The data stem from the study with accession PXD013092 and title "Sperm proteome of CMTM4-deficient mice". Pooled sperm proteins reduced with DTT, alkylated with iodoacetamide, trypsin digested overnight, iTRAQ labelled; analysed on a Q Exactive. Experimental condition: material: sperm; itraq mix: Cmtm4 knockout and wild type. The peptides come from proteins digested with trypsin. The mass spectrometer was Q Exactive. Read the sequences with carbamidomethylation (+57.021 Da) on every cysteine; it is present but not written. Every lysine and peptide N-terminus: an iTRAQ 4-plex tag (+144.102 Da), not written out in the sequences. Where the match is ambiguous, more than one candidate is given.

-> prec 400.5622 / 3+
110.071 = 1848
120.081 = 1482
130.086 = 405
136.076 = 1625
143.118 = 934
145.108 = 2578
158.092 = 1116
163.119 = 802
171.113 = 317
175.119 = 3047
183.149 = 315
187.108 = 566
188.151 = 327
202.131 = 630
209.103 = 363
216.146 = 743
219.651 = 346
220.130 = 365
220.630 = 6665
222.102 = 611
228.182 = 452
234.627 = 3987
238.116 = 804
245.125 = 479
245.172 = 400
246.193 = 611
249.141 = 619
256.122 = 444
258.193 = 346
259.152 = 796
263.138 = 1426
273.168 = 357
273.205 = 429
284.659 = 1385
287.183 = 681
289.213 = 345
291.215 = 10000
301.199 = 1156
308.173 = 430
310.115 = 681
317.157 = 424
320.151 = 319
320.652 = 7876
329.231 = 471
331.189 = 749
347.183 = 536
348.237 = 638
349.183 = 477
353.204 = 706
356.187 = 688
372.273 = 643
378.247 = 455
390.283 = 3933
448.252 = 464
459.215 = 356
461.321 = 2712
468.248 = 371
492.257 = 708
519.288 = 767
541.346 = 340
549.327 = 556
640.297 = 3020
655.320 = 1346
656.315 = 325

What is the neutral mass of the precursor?
Taking the proton mass 1.00728 off the m/z and then multiplying by 3 gives 1198.665 Da.

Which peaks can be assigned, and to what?
291.22 = y1 | 390.28 = y2 | 461.32 = y3 | 331.19 = b1 | 468.25 = b2 | 234.63 = b2 2+ | 263.14 = b3 2+ | 640.30 = b4 | 320.65 = b4 2+ | 273.21 = y1-H2O | 372.27 = y2-H2O | 143.12 = int. VA-CO | 171.11 = int. VA | 310.12 = int. HGD | 110.07 = Imm-H | 145.11 = tag ion

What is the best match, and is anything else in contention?
WHGDVAVK, confident

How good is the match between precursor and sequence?
Theory gives m/z 400.5640; the error is then -4.5 ppm.

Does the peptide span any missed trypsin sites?
Zero.

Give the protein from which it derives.
Serine/threonine-protein kinase A-Raf (Araf, P04627), residues 327 to 334 (shared; other genes: 2).